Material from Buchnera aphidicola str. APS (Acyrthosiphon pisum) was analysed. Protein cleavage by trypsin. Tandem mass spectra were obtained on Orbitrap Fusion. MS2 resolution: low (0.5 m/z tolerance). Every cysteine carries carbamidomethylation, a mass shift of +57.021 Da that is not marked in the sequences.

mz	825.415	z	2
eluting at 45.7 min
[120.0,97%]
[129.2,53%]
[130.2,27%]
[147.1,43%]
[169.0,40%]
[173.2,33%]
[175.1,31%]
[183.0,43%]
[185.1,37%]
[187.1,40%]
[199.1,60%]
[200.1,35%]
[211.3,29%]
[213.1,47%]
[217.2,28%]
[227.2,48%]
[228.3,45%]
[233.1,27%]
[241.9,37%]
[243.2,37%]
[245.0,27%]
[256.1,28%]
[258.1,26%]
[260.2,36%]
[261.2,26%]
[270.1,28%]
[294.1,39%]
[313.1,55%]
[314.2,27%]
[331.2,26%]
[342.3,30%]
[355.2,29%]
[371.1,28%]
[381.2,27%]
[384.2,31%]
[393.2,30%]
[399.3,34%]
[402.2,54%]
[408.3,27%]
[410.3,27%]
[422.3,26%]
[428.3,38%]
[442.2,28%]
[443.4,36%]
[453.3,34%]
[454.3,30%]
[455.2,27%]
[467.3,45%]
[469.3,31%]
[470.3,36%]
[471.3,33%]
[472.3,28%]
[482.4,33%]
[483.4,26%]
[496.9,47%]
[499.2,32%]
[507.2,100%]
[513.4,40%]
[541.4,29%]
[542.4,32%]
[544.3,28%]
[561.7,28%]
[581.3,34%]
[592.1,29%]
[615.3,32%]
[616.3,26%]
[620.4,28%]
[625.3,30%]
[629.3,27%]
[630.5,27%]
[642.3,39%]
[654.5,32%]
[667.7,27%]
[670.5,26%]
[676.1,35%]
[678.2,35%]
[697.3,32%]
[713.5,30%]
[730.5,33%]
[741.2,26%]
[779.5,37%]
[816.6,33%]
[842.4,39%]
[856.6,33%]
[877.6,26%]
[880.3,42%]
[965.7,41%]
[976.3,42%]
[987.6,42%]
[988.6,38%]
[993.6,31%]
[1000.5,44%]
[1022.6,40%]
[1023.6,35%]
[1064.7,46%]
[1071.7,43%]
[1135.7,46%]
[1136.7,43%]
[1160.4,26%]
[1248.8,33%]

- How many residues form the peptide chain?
  Residues: 16.

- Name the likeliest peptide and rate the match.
  GSDAALAALEMINVM(+15.99)K
Certainty: 99%

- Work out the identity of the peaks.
  147.1 [y1], 260.2 [b3], 294.1 [y2], 313.1 [b4-H2O], 331.2 [b4], 384.2 [b5-H2O], 393.2 [y3], 402.2 [b5], 507.2 [y4], 620.4 [y5], 816.6 [precursor-H2O(2+)], 880.3 [y7], 993.6 [y8], 1064.7 [y9], 1135.7 [y10], 1248.8 [y11]

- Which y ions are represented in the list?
  y1, y2, y3, y4, y5, y7, y8, y9, y10 and y11.

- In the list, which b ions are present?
  b3, b4 and b5.